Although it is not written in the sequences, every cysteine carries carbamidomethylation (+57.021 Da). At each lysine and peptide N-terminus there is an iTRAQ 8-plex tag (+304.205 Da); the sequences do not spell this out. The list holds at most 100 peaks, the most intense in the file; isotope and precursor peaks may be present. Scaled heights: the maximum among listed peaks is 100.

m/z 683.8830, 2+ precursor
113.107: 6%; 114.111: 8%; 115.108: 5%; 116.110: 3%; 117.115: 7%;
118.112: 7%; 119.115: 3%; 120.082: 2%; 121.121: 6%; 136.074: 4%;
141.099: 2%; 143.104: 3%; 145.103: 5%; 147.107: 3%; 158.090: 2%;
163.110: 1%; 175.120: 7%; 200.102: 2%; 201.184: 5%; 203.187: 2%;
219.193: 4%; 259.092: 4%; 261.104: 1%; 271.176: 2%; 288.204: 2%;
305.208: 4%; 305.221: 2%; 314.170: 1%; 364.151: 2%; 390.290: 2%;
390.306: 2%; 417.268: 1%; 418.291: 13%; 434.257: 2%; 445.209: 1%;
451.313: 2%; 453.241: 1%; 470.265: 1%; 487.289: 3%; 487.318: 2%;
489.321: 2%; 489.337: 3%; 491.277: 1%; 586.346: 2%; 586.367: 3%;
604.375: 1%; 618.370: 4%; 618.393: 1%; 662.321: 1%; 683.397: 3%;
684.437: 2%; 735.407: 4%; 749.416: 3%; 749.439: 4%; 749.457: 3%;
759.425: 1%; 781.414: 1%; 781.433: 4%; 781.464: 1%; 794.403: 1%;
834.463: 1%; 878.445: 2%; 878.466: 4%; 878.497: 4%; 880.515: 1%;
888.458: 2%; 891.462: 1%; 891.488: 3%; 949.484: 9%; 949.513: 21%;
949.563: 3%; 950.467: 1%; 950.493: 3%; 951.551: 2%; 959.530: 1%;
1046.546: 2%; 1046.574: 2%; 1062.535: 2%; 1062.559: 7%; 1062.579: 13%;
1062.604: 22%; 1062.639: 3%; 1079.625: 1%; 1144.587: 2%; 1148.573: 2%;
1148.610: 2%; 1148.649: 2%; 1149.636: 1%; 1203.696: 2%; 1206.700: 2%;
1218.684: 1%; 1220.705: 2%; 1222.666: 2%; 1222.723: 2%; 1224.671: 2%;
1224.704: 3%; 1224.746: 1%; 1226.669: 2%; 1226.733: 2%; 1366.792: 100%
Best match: IAEYVAQLR (0.99)
Modified residues: only the fixed ones
Elemental formula: C55[13C]7H103N16[15N]O17
Theoretical neutral mass: 1365.7923 Da
Bonds covered: 8 of 8
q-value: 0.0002
From protein: Ferritin (Ahy_B07g088053, A0A444YDN1)
Location: 232-240
Precursor neutral mass: 1365.751 Da
Residues whose order the peaks leave open: none
Peak annotations: 175.120 = y(1) | 288.204 = y(2) | 487.289 = y(4) | 586.367 = y(5) | 749.439 = y(6) | 878.466 = y(7) | 949.513 = y(8) | 418.291 = b(1) | 489.337 = b(2) | 618.370 = b(3) | 781.433 = b(4) | 880.515 = b(5) | 951.551 = b(6) | 1079.625 = b(7) | 158.090 = y(1)-NH3 | 271.176 = y(2)-NH3 | 470.265 = y(4)-NH3 | 1062.579 = b(7)-NH3 | 390.306 = a(1) | 1366.792 = prec | 364.151 = AEY internal | 136.074 = immonium Y | 113.107 = reporter | 114.111 = reporter | 115.108 = reporter | 116.110 = reporter | 117.115 = reporter | 118.112 = reporter | 119.115 = reporter | 121.121 = reporter
Apparently also in the isolation window: EGLMVGISSGANTVAALR, charge 3, m/z 684.03; its peaks: 491.277 = b(2) | 735.407 = b(4) | 834.463 = b(5) | 891.488 = b(6) | 959.530 = y(10) | 1046.574 = y(11)

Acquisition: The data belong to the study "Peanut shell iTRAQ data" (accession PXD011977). Source species: Arachis hypogaea. Digestion enzyme: trypsin. Acquisition was done on TripleTOF 5600.